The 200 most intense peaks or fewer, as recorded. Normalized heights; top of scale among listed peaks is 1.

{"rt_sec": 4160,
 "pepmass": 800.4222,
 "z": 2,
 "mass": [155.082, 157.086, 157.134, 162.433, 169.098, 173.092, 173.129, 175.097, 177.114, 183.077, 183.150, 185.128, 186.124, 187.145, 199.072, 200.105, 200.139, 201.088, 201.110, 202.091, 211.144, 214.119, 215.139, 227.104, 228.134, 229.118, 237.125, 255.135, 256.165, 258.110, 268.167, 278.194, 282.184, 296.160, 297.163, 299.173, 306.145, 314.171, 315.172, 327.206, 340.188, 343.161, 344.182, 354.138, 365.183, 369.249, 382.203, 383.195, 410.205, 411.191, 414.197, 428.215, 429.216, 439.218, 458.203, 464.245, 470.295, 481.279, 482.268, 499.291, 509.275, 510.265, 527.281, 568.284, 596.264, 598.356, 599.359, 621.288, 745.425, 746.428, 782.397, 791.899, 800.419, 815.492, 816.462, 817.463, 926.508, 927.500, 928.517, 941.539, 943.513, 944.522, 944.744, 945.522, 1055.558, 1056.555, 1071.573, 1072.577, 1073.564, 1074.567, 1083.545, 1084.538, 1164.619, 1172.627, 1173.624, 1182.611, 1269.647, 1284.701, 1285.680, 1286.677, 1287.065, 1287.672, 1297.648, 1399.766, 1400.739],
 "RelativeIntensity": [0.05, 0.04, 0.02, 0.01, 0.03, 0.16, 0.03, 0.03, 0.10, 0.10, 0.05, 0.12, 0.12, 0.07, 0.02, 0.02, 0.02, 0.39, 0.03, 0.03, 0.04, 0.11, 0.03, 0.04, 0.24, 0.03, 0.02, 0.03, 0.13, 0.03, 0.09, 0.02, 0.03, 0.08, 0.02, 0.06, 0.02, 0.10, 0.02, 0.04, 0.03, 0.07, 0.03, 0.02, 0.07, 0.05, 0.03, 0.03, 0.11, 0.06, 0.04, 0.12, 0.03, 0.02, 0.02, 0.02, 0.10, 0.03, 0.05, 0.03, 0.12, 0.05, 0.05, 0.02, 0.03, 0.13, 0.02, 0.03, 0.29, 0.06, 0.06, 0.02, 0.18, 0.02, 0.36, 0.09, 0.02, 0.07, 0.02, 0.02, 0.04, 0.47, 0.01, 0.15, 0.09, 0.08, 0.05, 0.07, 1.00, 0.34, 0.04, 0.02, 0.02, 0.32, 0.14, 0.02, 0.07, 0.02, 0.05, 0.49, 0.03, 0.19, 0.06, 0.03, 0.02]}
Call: EAINVEQAFQTIAR(+10.01) (confidence 0.99)
Modifications: a heavy SILAC label on R14 | Elemental formula: C63[13C]6H112N16[15N]4O23 | Precursor error: +0.4 ppm | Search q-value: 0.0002 | Protein match: Ras-related protein Rab-7a (RAB7A, P51149) | Precursor neutral mass: 1598.830 Da | Order not shown by the fragments: E1-A2
Ion assignments: 185.13 is y1; 256.17 is y2; 369.25 is y3; 470.30 is y4; 598.36 is y5; 745.43 is y6; 816.46 is y7; 944.52 is y8; 1073.56 is y9; 1172.63 is y10; 1286.68 is y11; 1399.77 is y12; 201.09 is b2; 314.17 is b3; 428.22 is b4; 527.28 is b5; 926.51 is y8-H2O; 927.50 is y8-NH3; 1055.56 is y9-H2O; 1269.65 is y11-NH3; 183.08 is b2-H2O; 296.16 is b3-H2O; 410.21 is b4-H2O; 411.19 is b4-NH3; 509.28 is b5-H2O; 173.09 is a2; 499.29 is a5; 800.42 is precursor++; 186.12 is internal NV-CO; 187.15 is internal TI-CO; 200.11 is internal QA; 200.14 is internal IN-CO; 214.12 is internal NV; 215.14 is internal TI; 228.13 is internal IN; 229.12 is internal VE; 258.11 is internal EQ; 299.17 is internal AIN; 327.21 is internal INV; 343.16 is internal NVE; 202.09 is b2 isotope; 297.16 is b3-H2O isotope; 315.17 is b3 isotope; 429.22 is b4 isotope; 599.36 is y5 isotope; 746.43 is y6 isotope; 817.46 is y7 isotope; 945.52 is y8 isotope; 1056.56 is y9-H2O isotope; 1074.57 is y9 isotope; 1173.62 is y10 isotope; 1287.67 is y11 isotope

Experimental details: Source species: Homo sapiens. Recorded for this sample: strain: HAP1; material: cells; dose: 5 µM; time: 4 hours; extract: diGly (ubiquitin remnant) peptide enrichment. Proteins were digested with trypsin. Instrument: Q Exactive Plus; fragmentation: HCD.